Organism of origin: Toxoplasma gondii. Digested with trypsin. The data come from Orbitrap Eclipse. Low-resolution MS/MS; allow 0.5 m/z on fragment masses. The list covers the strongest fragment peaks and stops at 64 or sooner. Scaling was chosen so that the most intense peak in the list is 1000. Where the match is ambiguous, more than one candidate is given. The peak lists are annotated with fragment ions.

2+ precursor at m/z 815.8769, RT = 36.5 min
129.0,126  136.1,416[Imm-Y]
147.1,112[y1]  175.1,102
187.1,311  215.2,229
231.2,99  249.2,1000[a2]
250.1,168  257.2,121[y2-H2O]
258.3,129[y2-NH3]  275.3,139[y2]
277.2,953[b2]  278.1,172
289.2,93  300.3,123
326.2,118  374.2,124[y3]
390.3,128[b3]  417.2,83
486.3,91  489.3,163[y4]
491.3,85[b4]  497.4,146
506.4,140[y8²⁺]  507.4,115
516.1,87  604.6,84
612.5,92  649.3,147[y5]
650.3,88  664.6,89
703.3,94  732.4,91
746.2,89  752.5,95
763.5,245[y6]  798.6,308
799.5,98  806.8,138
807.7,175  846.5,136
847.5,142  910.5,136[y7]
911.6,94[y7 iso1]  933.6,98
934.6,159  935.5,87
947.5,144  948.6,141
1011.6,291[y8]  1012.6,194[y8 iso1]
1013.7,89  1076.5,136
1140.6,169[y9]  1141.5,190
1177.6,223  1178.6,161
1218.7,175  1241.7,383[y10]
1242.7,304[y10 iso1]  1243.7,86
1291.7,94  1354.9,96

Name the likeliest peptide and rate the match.
LYITETM[Oxidation]NC[Carbamidomethyl]DVQK
Confidence in the match: 0.99

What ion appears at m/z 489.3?
m/z 489.3 is y4: the last 4 residues (DVQK), charge 1+.

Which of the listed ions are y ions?
y1, y2, y3, y4, y5, y6, y7, y8, y9 and y10.

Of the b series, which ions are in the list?
b2, b3 and b4.

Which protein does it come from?
Myosin light chain 2, putative (TGME49_297470, S8FBF7), residues 145 to 157.